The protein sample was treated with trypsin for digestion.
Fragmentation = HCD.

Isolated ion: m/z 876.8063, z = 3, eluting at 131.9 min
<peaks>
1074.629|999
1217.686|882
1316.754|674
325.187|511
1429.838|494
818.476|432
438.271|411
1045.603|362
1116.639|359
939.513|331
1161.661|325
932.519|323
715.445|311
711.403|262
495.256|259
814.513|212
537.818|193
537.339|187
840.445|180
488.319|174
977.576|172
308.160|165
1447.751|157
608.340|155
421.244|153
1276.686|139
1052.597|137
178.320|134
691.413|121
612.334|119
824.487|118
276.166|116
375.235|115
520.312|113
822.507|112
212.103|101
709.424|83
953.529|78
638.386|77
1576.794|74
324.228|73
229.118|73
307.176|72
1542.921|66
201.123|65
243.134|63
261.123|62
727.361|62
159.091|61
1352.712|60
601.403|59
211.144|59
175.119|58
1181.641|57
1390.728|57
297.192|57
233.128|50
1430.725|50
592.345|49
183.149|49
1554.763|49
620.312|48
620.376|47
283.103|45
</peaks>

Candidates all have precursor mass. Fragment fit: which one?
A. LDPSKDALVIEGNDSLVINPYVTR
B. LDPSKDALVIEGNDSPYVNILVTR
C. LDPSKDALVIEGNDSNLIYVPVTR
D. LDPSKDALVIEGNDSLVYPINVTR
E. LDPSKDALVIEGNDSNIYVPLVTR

LDPSKDALVIEGNDSPYVNILVTR, choice B. b and y ions matched in the spectrum: 18 for A, 23 for B, 18 for C, 18 for D and 19 for E.

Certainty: fairly confident
Marked peaks: y_1 at 175.119, a_2 at 201.123, b_2 at 229.118, y_2 at 276.166, b_3-18 at 308.160, y_3 at 375.235, y_4 at 488.319, y_9(2+) at 537.818, y_5 at 601.403, internal-PSKDAL at 612.334, y_6 at 715.445, b_7 at 727.361, y_7 at 814.513, b_8 at 840.445, b_9 at 939.513, y_8 at 977.576, b_10 at 1052.597, y_9 at 1074.629, y_10 at 1161.661, b_11 at 1181.641, y_11 at 1276.686, b_13 at 1352.712, y_12 at 1390.728, y_13-17 at 1430.725, y_13 at 1447.751, b_15 at 1554.763, y_14 at 1576.794